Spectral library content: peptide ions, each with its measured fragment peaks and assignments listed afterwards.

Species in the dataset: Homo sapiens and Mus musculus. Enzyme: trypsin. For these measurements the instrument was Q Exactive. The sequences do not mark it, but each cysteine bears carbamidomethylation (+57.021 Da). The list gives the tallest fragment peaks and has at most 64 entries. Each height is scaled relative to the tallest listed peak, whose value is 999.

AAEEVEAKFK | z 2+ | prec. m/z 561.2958
143.081[999] b2
115.087[784] a2
102.055[483] imm(E)
481.253[457] y8-H2O++
721.423[456] y6
850.467[450] y7
129.102[435] y1-H2O
622.355[433] y5
777.407[391]
661.359[326]
979.506[314] y8
525.778[262] y9++
493.312[259] y4
259.092[249] int. EE
272.124[230] b3
201.086[212] int. AE
84.081[208] imm(K-NH3)
120.081[206] imm(F)
462.267[202]
294.179[202] y2
441.241[186]
84.045[165] imm(E-H2O)
575.349[161]
422.278[160] y3
147.113[160] y1
401.165[151] b4
198.087[150]
192.101[149]
110.071[149]
612.837[148]
237.122[145]
473.594[142]
709.881[140]
173.092[137] int. AE-CO
136.076[135]
231.096[135] int. EE-CO
813.383[135]
241.081[133] int. EE-H2O
200.138[133] int. AK
690.378[133]
86.097[130]
130.086[123] y1-NH3
564.304[118]
369.221[117]
262.150[116]
340.150[113] int. EEV-H2O
490.257[111] y8++
416.732[109] y7-H2O++
175.119[106]
361.217[102] y6++
906.444[99]
327.129[99]
330.130[94] int. AEE
472.247[91]
832.456[91] y7-H2O
961.486[90]
216.097[83]
213.087[76]
209.103[75]
740.402[72]
170.093[72]
593.276[71]
495.250[71]
358.161[71] int. EEV
Reliability: very high

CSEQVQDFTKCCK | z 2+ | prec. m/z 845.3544
422.958[999]
1086.471[985] y8
505.165[843] b4
377.110[829] b3
836.849[770] precursor-NH3++
958.414[756] y7
1069.444[687] y8-NH3
220.926[669]
467.171[661] y3
716.339[648]
394.138[627]
272.172[602]
1185.540[581] y9
843.383[575] y6
696.311[539] y5
248.069[506] b2
836.356[478] precursor-H2O++
264.952[469]
359.101[447] b3-H2O
604.234[441] b5
578.830[426]
307.143[413] y2
547.926[412]
456.944[404]
378.966[396]
221.994[372]
138.442[360]
173.787[338]
Reliability: very high

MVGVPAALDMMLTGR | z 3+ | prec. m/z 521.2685
577.311[999] y5
301.058[958]
446.270[940] y4
299.060[785]
823.377[746] y7
468.244[614] int. PAALD
203.121[597] a2
708.350[561] y6
240.133[506] int. PAA
333.187[496] y3
288.136[439] b3
129.102[394]
167.055[382]
417.033[356]
169.097[327] int. PA
359.210[236] a4
387.204[234] b4
231.115[230] b2
626.331[223] b7
346.973[202]
936.454[196] y8
175.119[193] y1
232.140[192] y2
141.102[184] int. PA-CO
361.026[170]
1007.500[156] y9
158.099[151]
527.264[142]
120.081[138]
149.044[136]
555.292[135] b6
229.117[134] int. LD
854.449[121] b9
588.298[118] y11++
353.217[104] int. VGVP
247.074[101] int. DM
219.080[100] int. DM-CO
316.161[95] y3-NH3
325.223[89]
134.993[88]
456.227[83]
136.075[82]
239.094[81]
110.071[79]
169.052[75]
215.115[71] y2-NH3
378.112[64] int. DMM
281.053[64]
223.063[64]
598.333[60] a7
345.975[60]
210.024[60]
937.477[59]
220.925[57]
429.244[55] y4-NH3
1078.530[55] y10
187.088[54]
416.037[54]
217.136[53] int. ML-CO
495.289[52]
263.088[52] int. MM
434.237[52]
805.388[51]
245.130[50] int. ML
Reliability: very high

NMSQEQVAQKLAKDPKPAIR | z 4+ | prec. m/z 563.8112
456.292[999] y4
662.326[554]
681.440[522] y6
170.092[458]
341.223[456] y6++
251.150[437]
876.423[353]
669.715[338] y18+++
218.095[327] a2
178.053[315]
370.142[311]
507.243[297]
210.025[296]
718.438[260] y13++
199.180[258]
226.155[232]
730.407[225]
173.128[212]
896.525[206] y16++
282.078[192]
777.351[171]
246.091[168] b2
654.650[164]
216.097[156]
175.119[144] y1
801.443[142]
717.063[138]
716.718[133]
664.372[127]
832.001[126] y15++
635.030[121]
767.975[119] y14++
398.138[118]
166.061[108]
234.123[108]
901.381[106]
262.056[102]
160.042[102]
601.369[96]
299.105[89]
995.502[88]
350.218[87]
655.339[81]
223.154[80]
212.040[75]
708.333[75]
200.139[72]
345.140[68] int. SQE
796.465[68] y7
823.464[67]
218.150[67]
201.123[65]
176.020[63]
618.894[63] y11++
173.055[63]
227.176[62]
333.122[60] b3
634.701[59]
664.037[59]
717.408[57]
755.434[56]
809.393[56]
663.259[56]
714.361[55]
Reliability: very high